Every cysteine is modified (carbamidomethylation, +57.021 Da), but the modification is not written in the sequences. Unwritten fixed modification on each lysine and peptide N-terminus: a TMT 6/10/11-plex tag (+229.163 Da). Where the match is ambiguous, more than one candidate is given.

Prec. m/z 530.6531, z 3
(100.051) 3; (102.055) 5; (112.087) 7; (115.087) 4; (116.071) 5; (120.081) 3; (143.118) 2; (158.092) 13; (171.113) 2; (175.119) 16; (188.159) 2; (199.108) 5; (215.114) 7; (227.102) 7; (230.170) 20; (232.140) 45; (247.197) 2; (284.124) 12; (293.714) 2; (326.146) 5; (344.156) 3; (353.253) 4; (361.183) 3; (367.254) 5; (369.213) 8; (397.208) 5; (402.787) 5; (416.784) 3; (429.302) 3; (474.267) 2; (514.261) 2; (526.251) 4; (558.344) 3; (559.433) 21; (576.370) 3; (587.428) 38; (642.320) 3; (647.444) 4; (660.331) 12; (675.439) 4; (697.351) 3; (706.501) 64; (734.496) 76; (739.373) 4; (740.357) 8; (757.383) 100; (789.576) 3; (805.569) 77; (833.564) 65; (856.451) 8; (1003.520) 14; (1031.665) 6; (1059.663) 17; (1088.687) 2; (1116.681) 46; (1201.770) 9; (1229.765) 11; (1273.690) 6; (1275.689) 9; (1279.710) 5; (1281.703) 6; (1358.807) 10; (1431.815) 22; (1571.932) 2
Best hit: KFVPEGIEGR - near certain, 99%
PTMs: only the fixed ones
Share of listed intensity explained: 86%
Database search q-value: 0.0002
Taxon: Staphylococcus aureus
Measured neutral mass: 1588.937 Da
Stretches of unproven order: none
Fragment matches: {"imm E": 102.055, "imm R-17": 112.087, "imm F": 120.081, "internal GI-28": 143.118, "y(1)-17": 158.092, "internal GI": 171.113, "y(1)": 175.119, "internal PE-28": 199.108, "y(2)-17": 215.114, "internal PE": 227.102, "cleaved tag": 230.170, "y(2)": 232.140, "internal PEG": 284.124, "y(3)-17": 344.156, "y(3)": 361.183, "internal PEGI": 397.208, "y(4)": 474.267, "y(5)-17": 514.261, "internal PEGIE": 526.251, "a(1)": 559.433, "b(1)": 587.428, "y(6)-18": 642.320, "y(6)": 660.331, "a(2)": 706.501, "b(2)": 734.496, "y(7)-18": 739.373, "y(7)-17": 740.357, "y(7)": 757.383, "a(3)": 805.569, "b(3)": 833.564, "y(8)": 856.451, "y(9)": 1003.520, "a(5)": 1031.665, "b(5)": 1059.663, "a(6)": 1088.687, "b(6)": 1116.681, "a(7)": 1201.770, "b(7)": 1229.765, "b(8)": 1358.807}

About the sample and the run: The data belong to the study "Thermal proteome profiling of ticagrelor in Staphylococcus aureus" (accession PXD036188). Material from Staphylococcus aureus was analysed. Recorded for this sample: tmt mix: ticagrelor doses and temperatures (2D thermal proteome profiling). The protease used was trypsin. The mass spectrometer used for acquisition was Q Exactive.